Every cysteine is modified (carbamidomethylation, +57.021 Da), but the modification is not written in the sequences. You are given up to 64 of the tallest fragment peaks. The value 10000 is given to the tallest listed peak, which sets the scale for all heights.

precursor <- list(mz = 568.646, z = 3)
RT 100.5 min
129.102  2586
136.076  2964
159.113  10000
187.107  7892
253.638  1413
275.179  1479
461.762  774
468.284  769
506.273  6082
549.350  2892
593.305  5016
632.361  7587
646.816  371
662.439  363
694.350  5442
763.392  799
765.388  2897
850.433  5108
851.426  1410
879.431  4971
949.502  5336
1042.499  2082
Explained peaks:
136.076,Y immonium
253.638,y4^2
275.179,b5^2
461.762,b8-17^2
506.273,y4
549.350,b5
593.305,y5
646.816,y11^2
662.439,b6
694.350,y6
765.388,y7
879.431,y8
1042.499,y9
Candidate: KAIVHLYNATSPSFR
Conf.: firm, 99%
Other possibilities: nothing close
Modifications: none | Bonds covered: 8 of 14 | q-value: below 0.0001 | Protein match: 2-isopropylmalate synthase (leuA, Q88P28) | Taxon: Pseudomonas putida | Residues the ladder does not order: K1-V4, P12-R15

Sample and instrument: Sample organism: Pseudomonas putida KT2440. Experimental condition: strain: PaW85 (KT2440 isogenic); material: whole cells; genotype: truA deletion; medium: M9 glucose + casamino acids; time: mid-log phase. The protein sample was treated with trypsin for digestion. Data acquired on LTQ Orbitrap XL.